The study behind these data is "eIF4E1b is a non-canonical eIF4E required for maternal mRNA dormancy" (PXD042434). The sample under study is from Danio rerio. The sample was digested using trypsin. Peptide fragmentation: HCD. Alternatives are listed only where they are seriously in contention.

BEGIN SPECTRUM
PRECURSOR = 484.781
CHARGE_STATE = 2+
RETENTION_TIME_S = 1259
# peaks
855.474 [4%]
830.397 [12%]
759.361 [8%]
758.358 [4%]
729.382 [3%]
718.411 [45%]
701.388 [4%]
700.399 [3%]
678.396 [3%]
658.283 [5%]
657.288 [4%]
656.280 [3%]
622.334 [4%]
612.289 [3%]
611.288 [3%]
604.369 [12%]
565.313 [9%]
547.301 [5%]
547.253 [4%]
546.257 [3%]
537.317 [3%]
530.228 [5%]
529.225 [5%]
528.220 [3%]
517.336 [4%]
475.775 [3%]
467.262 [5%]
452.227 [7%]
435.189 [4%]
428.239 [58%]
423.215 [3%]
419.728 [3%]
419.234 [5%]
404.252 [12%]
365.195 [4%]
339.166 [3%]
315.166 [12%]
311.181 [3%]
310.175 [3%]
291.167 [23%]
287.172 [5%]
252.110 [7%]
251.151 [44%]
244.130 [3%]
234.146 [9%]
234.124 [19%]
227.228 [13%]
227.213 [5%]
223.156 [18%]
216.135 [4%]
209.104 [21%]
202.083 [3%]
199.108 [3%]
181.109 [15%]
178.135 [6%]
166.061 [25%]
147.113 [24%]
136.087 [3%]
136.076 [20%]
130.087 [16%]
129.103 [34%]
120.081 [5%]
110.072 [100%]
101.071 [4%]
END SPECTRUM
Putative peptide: LHNSLIGSK [0.99]
Monoisotopic mass: 967.5451 Da
Matched intensity: 67%
Bonds covered: 8 of 8
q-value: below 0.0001
Order not shown by the fragments: none
Ion assignments:
110.072	immonium H
129.103	y1-H2O
130.087	y1-NH3
147.113	y1
202.083	internal NS
216.135	y2-H2O
223.156	a2
234.146	y2
251.151	b2
252.110	internal HN
291.167	y3
315.166	internal NSL
365.195	b3
404.252	y4
419.234	y8-H2O++
419.728	y8-NH3++
428.239	y8++
452.227	b4
475.775	precursor-H2O++
517.336	y5
537.317	a5
547.301	b5-H2O
565.313	b5
604.369	y6
678.396	b6
700.399	y7-H2O
701.388	y7-NH3
718.411	y7
855.474	y8